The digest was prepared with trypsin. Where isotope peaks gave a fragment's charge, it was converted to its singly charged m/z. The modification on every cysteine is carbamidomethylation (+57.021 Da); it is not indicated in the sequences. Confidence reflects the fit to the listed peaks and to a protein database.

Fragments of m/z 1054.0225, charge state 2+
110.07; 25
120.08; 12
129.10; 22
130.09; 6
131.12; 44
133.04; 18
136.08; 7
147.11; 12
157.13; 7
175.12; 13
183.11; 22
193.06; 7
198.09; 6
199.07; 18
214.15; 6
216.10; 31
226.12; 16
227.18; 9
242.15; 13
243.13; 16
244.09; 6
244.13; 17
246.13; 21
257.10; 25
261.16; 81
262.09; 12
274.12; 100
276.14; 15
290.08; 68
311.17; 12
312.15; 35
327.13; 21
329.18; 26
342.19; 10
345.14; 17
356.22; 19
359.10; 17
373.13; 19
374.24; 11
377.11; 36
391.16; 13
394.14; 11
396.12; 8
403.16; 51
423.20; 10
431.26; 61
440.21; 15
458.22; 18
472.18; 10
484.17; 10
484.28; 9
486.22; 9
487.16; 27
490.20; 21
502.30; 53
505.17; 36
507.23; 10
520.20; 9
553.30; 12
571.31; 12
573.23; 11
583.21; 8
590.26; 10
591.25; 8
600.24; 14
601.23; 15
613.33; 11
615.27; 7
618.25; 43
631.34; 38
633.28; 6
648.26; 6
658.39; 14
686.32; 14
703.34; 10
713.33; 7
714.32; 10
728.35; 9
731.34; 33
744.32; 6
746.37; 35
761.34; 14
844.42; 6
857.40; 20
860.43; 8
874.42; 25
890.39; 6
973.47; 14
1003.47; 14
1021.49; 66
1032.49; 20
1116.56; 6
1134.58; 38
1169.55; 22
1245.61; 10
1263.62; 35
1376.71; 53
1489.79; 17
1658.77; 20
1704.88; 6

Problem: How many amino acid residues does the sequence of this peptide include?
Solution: Length: 18 residues.

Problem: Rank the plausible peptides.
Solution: ICESQILEIFQDEAGINK
Probability: 0.99

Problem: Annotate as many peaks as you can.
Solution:
ion	m/z
b2	274.12
y2	261.16
internal CE	290.08
y9	1021.49
y4	431.26
y12	1376.71
y5	502.30
b3	403.16
b5	618.25
y10	1134.58
y6	631.34
internal CESQ	505.17
internal CES	377.11
y7	746.37
y11	1263.62
b6	731.34
internal SQ	216.10
internal SQI	329.18
y8	874.42
y1-H2O	129.10
b4	490.20
internal ESQ-H2O	327.13
a2	246.13
b14-H2O	1658.77
y8-NH3	857.40
internal ILE	356.22
internal QDE	373.13
imm. C(cam)	133.04
internal ESQI	458.22
y2-NH3	244.13
internal ESQ	345.14
y13	1489.79
internal CES-H2O	359.10
internal LE	243.13
internal FQ	276.14
b5-NH3	601.23
b8	973.47
b5-H2O	600.24
internal FQD	391.16
internal QI	242.15
y1	147.11
internal CE-CO	262.09
internal SQI-H2O	311.17
imm. F	120.08
y6-H2O	613.33
y3	374.24
y11-H2O	1245.61
a6	703.34
b4-H2O	472.18
b6-NH3	714.32
a5	590.26
internal FQDE	520.20
internal IL	227.18
y7-H2O	728.35
internal QILE	484.28
b6-H2O	713.33
b7	844.42
internal SQ-H2O	198.09
internal QI-CO	214.15
y10-H2O	1116.56
y1-NH3	130.09
y15	1704.88
internal QD	244.09

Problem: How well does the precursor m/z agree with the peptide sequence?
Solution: With a calculated m/z of 1054.0224, the error comes to +0.1 ppm.

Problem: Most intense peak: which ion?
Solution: The ion observed at m/z 274.12 is b2. It represents the first 2 residues (IC), charge 1+.

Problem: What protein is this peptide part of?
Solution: CWF19-like protein 1 (LOC118266461, A0A2H1WV96, Spodoptera frugiperda), residues 417 to 434.

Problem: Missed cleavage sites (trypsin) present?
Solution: None were missed.